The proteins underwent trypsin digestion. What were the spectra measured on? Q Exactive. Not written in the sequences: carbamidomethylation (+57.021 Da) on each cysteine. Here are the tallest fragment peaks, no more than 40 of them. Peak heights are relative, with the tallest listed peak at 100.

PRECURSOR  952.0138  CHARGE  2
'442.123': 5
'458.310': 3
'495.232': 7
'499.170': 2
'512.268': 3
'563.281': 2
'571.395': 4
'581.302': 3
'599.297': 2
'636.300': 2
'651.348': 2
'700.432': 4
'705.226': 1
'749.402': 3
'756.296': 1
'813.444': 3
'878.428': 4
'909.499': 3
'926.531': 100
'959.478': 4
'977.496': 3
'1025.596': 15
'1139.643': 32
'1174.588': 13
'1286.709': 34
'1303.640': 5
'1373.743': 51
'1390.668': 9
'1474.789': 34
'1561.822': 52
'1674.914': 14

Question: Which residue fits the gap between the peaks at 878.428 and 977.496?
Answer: The peaks are 99.068 apart, matching valine (V) with residue mass 99.068.

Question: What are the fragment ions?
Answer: 458.310 y(4), 512.268 b(5)-H2O, 571.395 y(5), 599.297 b(6)-H2O, 700.432 y(6), 878.428 b(8), 909.499 y(8)-NH3, 926.531 y(8), 959.478 b(9)-H2O, 977.496 b(9), 1025.596 y(9), 1139.643 y(10), 1286.709 y(11), 1373.743 y(12), 1474.789 y(13), 1561.822 y(14), 1674.914 y(15)

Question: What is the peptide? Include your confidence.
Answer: EVLSTSFNVPEELLGRL
Probability: 99%
Other contenders: none

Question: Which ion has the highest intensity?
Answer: m/z 926.531 is identified as y(8), representing the last 8 residues (PEELLGRL), charge 1+.

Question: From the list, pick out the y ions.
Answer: y4, y5, y6, y8, y9, y10, y11, y12, y13, y14 and y15.